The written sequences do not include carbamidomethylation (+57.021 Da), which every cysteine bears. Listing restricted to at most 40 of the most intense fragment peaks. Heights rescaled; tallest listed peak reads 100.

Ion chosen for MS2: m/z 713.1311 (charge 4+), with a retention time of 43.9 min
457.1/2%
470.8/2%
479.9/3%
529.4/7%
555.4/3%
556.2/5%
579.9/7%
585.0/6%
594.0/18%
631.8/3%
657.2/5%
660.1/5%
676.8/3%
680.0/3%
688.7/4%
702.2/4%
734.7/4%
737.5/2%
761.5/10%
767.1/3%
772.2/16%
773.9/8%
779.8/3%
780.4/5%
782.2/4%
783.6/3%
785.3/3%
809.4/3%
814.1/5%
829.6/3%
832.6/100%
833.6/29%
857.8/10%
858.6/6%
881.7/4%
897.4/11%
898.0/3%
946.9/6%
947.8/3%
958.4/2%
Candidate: DYIDHVSQVEPVDGVVLVDPELVKGK (0.90)
Theoretical neutral mass: 2848.4858 Da
Mass error: +3.3 ppm
Explained intensity: 43%
Bond coverage: 4 of 25
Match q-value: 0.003
Assigned peaks:
457.1/2% [?]
470.8/2% [?]
479.9/3% [?]
529.4/7% [?]
555.4/3% [?]
556.2/5% [?]
579.9/7% [?]
585.0/6% [?]
594.0/18% [b10++]
631.8/3% [?]
657.2/5% [?]
660.1/5% [?]
676.8/3% [?]
680.0/3% [?]
688.7/4% [?]
702.2/4% [?]
734.7/4% [?]
737.5/2% [?]
761.5/10% [?]
767.1/3% [?]
772.2/16% [?]
773.9/8% [?]
779.8/3% [?]
780.4/5% [?]
782.2/4% [?]
783.6/3% [?]
785.3/3% [?]
809.4/3% [?]
814.1/5% [?]
829.6/3% [?]
832.6/100% [y16++]
833.6/29% [?]
857.8/10% [y24+++]
858.6/6% [?]
881.7/4% [?]
897.4/11% [y17++]
898.0/3% [?]
946.9/6% [?]
947.8/3% [?]
958.4/2% [b8]

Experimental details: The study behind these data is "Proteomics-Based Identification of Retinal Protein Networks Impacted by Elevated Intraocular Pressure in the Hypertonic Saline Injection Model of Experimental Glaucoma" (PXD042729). Sample organism: Rattus norvegicus. Retinal protein extraction, reduction, alkylation and trypsin digestion; nanoLC on a 15 cm EASY-Spray PepMap C18 column with a 2 h gradient; data-dependent CID MS/MS on an LTQ Orbitrap Velos Pro; two technical repeats per sample. The protease used was trypsin. Tandem mass spectra were obtained on LTQ Orbitrap Velos. MS2 resolution: low (0.5 m/z tolerance).